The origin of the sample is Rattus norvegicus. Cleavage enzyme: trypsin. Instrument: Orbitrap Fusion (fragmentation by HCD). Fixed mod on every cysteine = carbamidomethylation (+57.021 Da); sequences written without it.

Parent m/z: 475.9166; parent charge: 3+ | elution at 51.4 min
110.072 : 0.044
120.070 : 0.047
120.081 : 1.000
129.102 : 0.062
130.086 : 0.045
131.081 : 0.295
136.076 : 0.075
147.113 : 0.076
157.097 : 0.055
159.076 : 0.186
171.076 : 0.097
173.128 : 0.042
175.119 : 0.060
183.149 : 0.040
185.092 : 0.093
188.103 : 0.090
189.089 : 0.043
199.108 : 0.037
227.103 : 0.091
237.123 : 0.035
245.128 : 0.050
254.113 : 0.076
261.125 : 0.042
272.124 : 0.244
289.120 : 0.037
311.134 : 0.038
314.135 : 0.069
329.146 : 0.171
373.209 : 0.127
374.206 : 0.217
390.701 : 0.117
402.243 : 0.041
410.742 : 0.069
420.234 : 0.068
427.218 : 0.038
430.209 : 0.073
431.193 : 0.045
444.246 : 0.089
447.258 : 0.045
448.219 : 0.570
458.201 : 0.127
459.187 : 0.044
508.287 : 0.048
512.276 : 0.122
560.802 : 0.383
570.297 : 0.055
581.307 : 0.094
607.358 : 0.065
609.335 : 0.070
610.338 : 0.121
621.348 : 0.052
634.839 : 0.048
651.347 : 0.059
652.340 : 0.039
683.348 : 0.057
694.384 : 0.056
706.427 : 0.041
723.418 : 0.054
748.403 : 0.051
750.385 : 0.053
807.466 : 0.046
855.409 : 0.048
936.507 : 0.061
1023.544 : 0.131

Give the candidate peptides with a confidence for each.
SAFPSELLHAPEK
Confidence in the match: 0.99

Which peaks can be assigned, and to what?
110.07 immonium H, 120.08 immonium F, 129.10 y(1)-H2O, 130.09 y(1)-NH3, 131.08 a(2), 147.11 y(1), 157.10 int(PS-CO), 159.08 b(2), 185.09 int(PS), 199.11 int(PE-CO), 227.10 int(PE), 245.13 int(FP), 314.14 int(PSE), 373.21 y(3), 374.21 y(10) 3+, 427.22 y(4)-NH3, 444.25 y(4), 512.28 y(9) 2+, 560.80 y(10) 2+, 581.31 y(5), 694.38 y(6), 807.47 y(7), 936.51 y(8), 1023.54 y(9)